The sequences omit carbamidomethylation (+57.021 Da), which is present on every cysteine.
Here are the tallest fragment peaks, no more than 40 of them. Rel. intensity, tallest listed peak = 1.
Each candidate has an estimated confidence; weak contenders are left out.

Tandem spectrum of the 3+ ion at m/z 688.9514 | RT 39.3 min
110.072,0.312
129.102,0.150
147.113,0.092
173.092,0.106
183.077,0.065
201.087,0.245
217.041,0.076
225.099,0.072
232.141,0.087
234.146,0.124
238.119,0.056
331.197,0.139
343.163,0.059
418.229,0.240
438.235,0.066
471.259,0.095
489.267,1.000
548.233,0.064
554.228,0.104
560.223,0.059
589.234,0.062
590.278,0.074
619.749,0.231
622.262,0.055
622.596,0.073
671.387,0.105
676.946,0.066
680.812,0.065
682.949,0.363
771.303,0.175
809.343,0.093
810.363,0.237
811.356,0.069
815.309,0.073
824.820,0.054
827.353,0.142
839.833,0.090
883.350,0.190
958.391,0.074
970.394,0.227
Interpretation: EAVSHTSDMHCGYGDSPSK
How sure: confident, 99%
Close rivals: n/a
Chemical formula: C83H125N25O33S2
Organism: Mus musculus
Cleavage: one end was not made by the enzyme
Residues the ladder does not order: E1-A2, T6-D8, G12-Y13, G14-D15
Assigned peaks: 147.113 (y1), 234.146 (y2), 331.197 (y3), 418.229 (y4), 590.278 (y6), 810.363 (y8), 970.394 (y9), 554.228 (y10++), 619.749 (y11++), 771.303 (y14++), 839.833 (y15++), 883.350 (y16++), 589.234 (y16+++), 622.262 (y17+++), 201.087 (b2), 827.353 (b8), 958.391 (b9), 548.233 (b10++), 129.102 (y1-H2O), 183.077 (b2-H2O), 809.343 (b8-H2O), 815.309 (b15-H2O++), 173.092 (a2), 682.949 (precursor-H2O+++), 225.099 (int SH), 110.072 (imm H), 622.596 (y17+++ M+1)

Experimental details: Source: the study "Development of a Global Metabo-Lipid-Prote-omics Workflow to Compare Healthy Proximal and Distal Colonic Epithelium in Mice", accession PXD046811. Organism: Mus musculus. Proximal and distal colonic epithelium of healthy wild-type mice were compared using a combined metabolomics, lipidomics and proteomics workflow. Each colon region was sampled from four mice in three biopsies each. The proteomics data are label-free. Experimental condition: genotype: wild type; health: healthy. Protease: trypsin. Peptides were fragmented with HCD and the spectra were recorded on Q Exactive HF-X.